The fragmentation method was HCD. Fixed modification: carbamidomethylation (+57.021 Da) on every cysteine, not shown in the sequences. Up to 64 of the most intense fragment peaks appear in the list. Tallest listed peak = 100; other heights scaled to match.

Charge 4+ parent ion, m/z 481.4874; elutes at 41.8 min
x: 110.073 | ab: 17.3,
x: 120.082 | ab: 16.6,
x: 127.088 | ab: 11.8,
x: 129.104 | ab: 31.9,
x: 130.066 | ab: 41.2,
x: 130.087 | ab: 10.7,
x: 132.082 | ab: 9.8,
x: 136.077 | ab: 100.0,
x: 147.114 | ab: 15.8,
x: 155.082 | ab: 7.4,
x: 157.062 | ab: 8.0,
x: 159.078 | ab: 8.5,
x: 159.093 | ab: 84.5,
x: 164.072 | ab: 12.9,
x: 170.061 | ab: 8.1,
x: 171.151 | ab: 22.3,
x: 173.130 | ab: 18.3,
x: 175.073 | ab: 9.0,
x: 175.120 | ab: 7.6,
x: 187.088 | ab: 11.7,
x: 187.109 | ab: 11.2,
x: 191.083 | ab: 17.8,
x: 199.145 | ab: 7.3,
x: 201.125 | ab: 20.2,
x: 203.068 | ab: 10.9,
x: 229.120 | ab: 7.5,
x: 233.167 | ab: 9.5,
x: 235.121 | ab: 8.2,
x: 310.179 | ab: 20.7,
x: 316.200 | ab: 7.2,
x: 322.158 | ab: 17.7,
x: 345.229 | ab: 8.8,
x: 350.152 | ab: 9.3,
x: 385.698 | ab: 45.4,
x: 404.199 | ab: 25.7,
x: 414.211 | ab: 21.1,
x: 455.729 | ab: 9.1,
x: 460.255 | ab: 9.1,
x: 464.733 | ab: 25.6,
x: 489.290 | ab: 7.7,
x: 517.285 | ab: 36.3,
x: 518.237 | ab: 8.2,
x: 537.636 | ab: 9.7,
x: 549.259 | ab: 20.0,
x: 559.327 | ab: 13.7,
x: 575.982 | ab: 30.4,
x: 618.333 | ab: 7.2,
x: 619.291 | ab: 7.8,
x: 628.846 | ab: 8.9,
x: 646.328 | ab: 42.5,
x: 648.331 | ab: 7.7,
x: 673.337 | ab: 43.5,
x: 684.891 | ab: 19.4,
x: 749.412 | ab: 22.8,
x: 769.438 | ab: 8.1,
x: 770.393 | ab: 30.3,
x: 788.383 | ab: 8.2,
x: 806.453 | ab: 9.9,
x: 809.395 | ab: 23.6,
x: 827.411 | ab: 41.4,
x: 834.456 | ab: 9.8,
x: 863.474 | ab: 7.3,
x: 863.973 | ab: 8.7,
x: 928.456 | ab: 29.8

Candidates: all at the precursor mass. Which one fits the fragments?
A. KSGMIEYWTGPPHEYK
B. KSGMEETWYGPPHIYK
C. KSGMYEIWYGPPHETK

A = KSGMIEYWTGPPHEYK. b and y ions with a match: 13 for A, 3 for B and 5 for C.

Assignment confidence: near certain
Identified fragments: 147.114 (y1), 310.179 (y2), 673.337 (y5), 770.393 (y6), 385.698 (y6²⁺), 827.411 (y7), 414.211 (y7²⁺), 928.456 (y8), 464.733 (y8²⁺), 404.199 (b4), 517.285 (b5), 646.328 (b6), 809.395 (b7), 129.104 (y1-H2O), 130.087 (y1-NH3), 455.729 (y8-H2O²⁺), 549.259 (y9-NH3²⁺), 489.290 (a5), 618.333 (a6), 127.088 (int. GP-CO), 155.082 (int. GP), 159.078 (int. TG), 235.121 (int. PH), 322.158 (int. YW-CO), 350.152 (int. YW), 110.073 (imm. H), 136.077 (imm. Y), 159.093 (imm. W)